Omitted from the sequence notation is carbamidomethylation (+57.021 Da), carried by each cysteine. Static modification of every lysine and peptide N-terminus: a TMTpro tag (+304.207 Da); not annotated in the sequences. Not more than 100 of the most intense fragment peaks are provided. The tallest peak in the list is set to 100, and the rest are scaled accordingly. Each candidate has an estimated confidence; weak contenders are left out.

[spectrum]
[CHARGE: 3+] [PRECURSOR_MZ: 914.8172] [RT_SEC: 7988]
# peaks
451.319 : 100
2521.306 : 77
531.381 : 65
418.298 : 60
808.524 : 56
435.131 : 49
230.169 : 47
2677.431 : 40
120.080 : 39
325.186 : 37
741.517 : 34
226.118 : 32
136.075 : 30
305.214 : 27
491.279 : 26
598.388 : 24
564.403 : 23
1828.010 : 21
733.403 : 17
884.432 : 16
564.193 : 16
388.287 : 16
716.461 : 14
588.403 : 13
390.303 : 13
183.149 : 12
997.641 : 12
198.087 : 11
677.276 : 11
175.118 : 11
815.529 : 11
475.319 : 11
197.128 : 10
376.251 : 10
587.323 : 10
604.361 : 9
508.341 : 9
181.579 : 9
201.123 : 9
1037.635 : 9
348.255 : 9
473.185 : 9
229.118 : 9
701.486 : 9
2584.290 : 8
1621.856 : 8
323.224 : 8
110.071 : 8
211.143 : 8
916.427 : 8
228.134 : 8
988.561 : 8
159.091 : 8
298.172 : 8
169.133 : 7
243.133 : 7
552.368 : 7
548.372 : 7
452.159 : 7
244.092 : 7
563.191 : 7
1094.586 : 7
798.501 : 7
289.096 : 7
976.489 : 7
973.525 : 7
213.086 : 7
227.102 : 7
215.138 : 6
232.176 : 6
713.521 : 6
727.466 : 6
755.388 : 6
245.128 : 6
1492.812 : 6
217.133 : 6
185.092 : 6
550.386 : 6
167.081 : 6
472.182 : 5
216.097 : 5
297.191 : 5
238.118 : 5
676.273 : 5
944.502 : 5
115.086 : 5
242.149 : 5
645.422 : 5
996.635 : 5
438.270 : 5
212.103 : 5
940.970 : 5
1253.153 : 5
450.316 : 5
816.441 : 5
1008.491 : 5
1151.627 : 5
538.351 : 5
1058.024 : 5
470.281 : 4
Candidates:
- ADLEM[+15.9949]QIESLTEELAYLK + a sodium ion in place of a proton (+21.982 Da) (site open)	high
Organism: Homo sapiens; Neutral mass: 2741.430 Da
Explained peaks: 451.319 [y1] | 136.075 [imm(Y)] | 305.214 [intact tag] | 491.279 [b2] | 564.403 [y2] | 733.403 [b4] | 376.251 [b1] | 587.323 [y7-H2O++] | 604.361 [b3] | 348.255 [a1] | 1621.856 [y11] | 798.501 [y4] | 727.466 [y3] | 1492.812 [y10] | 944.502 [b6-CH4SO] | 816.441 [b5-CH4SO] | 1008.491 [b6]

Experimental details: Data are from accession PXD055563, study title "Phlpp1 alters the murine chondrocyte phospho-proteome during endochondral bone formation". Organism of origin: Mus musculus. Recorded for this sample: material: chondrocytes; extract: total protein (unenriched); fraction: 02. Peptides were generated by digestion with trypsin. MS/MS acquired on Orbitrap Fusion Lumos.